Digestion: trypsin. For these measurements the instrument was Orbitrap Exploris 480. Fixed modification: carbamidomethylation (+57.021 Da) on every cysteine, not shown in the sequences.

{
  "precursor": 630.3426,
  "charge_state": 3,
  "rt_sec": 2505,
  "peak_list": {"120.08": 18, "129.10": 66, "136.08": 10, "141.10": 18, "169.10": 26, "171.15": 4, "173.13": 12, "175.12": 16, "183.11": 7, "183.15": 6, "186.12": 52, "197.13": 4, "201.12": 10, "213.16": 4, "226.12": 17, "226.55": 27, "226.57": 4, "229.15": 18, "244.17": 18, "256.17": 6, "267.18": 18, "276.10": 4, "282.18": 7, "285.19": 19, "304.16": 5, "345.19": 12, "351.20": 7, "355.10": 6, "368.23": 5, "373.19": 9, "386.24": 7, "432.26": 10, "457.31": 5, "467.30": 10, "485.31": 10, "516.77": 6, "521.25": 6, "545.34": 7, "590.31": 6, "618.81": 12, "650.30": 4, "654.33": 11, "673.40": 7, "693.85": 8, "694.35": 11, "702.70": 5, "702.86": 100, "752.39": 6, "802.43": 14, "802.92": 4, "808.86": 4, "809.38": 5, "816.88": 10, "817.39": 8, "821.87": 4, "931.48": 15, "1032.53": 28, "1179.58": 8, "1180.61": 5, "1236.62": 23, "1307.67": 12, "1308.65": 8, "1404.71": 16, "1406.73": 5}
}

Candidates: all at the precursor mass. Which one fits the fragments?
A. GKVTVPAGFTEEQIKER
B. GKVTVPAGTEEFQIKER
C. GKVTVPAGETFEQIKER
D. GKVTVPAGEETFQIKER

A (GKVTVPAGFTEEQIKER).

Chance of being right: 0.99
Identified fragments:
120.08: immonium F
169.10: b2-NH3
173.13: VT-CO internal
175.12: y1
183.11: VT-H2O internal
186.12: b2
197.13: VP internal
201.12: VT internal
226.12: PAG internal
267.18: b3-H2O
285.19: b3
304.16: y2
368.23: b4-H2O
373.19: PAGF internal
386.24: b4
432.26: y3
457.31: a5
467.30: b5-H2O
485.31: b5
516.77: y8++
545.34: y4
590.31: y9++
618.81: y10++
654.33: y11++
673.40: y5
693.85: y12-H2O++
694.35: y12-NH3++
702.86: y12++
752.39: y13++
802.43: y6
802.92: y14++
931.48: y7
1032.53: y8
1179.58: y9
1236.62: y10
1307.67: y11
1404.71: y12